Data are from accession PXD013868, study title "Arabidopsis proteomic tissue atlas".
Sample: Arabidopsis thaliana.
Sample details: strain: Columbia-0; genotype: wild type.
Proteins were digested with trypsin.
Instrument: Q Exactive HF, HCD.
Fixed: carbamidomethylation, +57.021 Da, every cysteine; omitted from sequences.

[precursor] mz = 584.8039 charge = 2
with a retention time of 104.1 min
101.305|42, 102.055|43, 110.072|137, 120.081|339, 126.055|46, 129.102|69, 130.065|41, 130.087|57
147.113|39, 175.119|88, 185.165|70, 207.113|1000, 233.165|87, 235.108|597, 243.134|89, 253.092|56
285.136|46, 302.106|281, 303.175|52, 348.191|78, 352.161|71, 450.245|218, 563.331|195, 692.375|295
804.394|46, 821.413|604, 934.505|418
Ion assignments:
- E immonium, 102.055
- F immonium, 120.081
- y1, 175.119
- a2, 207.113
- b2, 235.108
- internal IE, 243.134
- y2, 303.175
- b3, 348.191
- y3, 450.245
- y4, 563.331
- y5, 692.375
- y6-NH3, 804.394
- y6, 821.413
- y7, 934.505
Likeliest peptide: SFIEELFQR
Conf.: very high, 99%
Precursor mass error: +0.7 ppm | Intensity explained: 80% | Cleavages seen: 7 of 8 | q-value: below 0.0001 | Precursor neutral mass: 1167.593 Da | Order taken from the database: S1-F2